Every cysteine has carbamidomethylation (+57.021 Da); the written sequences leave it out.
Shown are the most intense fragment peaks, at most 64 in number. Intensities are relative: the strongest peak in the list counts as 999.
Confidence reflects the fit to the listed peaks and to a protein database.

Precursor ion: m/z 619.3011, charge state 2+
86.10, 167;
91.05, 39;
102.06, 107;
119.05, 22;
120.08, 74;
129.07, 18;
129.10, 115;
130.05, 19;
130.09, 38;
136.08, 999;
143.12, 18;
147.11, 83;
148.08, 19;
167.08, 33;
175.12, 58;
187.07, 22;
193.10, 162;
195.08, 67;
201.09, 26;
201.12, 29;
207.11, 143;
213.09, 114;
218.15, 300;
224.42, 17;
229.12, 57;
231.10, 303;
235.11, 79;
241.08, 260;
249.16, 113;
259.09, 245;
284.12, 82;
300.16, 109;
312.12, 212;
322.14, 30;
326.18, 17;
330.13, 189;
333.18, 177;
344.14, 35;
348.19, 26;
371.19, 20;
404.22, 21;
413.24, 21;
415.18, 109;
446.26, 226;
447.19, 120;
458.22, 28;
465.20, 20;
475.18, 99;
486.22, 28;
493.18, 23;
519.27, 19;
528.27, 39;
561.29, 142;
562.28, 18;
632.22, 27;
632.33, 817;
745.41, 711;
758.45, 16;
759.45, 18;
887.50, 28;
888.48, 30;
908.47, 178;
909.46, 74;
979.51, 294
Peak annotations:
147.11: y1
218.15: y2
333.18: y3
446.26: y4
561.29: y5
632.33: y6
745.41: y7
908.47: y8
979.51: y9
259.09: b2
330.13: b3
129.10: y1-H2O
130.09: y1-NH3
201.12: y2-NH3
241.08: b2-H2O
312.12: b3-H2O
475.18: b4-H2O
102.06: a1
231.10: a2
187.07: int. AD
201.09: int. EA
207.11: int. AY-CO
229.12: int. DL
235.11: int. AY
300.16: int. IAD
344.14: int. DLD
348.19: int. AYI
413.24: int. IADL
415.18: int. ADLD
86.10: Imm-L/I
136.08: Imm-Y
First choice: EEAYIADLDAK
Certainty: firm, 99%
Modified residues: none
Calculated mass: 1236.5874 Da
Bond coverage: 9 of 10
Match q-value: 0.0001
Neutral mass: 1236.588 Da
Order not shown by the fragments: none

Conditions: The biological material was derived from Verticillium dahliae JR2. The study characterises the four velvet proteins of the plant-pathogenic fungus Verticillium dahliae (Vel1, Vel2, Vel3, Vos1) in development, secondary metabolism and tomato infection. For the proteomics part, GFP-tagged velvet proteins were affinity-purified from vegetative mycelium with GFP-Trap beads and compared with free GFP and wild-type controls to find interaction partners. Cleavage enzyme: trypsin. Instrument used: Q Exactive HF. Where isotope peaks gave a fragment's charge, it was converted to its singly charged m/z.